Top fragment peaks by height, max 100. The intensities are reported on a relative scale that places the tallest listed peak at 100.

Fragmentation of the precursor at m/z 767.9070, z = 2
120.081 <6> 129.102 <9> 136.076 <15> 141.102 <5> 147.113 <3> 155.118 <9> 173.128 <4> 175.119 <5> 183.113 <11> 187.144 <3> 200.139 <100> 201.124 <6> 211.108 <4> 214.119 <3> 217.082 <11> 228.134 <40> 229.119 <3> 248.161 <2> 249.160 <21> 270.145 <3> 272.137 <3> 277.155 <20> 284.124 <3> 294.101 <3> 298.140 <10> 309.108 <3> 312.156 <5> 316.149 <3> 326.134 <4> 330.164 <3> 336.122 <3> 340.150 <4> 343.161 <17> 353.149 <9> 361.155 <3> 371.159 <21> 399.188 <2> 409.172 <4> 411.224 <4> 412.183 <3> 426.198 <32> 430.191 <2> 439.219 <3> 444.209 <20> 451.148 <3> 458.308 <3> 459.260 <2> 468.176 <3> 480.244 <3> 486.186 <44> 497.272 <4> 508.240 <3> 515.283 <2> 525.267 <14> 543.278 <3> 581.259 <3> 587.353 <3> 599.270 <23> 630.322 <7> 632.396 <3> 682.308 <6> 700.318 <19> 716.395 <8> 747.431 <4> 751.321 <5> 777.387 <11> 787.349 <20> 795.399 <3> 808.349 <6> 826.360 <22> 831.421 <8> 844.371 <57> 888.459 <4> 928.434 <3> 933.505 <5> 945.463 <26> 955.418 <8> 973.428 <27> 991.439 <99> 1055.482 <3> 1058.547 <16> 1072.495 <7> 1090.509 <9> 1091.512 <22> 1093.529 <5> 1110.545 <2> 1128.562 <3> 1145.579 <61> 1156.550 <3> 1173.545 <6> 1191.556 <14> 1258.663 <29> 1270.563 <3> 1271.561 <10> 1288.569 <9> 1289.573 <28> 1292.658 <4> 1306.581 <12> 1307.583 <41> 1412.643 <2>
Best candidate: YLISLNDEEAVIR, probability 99%
Mods: none; Elemental formula: C68H111N17O23; Monoisotopic mass: 1533.8039 Da; Mass error: -2.9 ppm; Explained intensity: 19%; Specificity: one end was not made by the enzyme
Fragment ions:
- 1145.579: y10
- 1258.663: y11
- 945.463: y8
- 249.160: a2
- 277.155: b2
- 1058.547: y9
- 136.076: imm(Y)
- 831.421: y7
- 716.395: y6
- 175.119: y1
- 928.434: y8-NH3
- 587.353: y5
- 458.308: y4
- 1128.562: y10-NH3
- 459.260: b4-H2O

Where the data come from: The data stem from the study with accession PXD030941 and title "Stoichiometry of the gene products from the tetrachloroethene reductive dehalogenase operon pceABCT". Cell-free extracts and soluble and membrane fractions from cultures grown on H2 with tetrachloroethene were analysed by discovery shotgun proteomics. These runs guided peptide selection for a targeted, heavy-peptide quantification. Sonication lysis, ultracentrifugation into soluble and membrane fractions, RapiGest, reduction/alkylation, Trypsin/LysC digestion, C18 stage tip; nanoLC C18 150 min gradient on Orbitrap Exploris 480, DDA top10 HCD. The digest was prepared with trypsin. Source instrument: Orbitrap Exploris 480.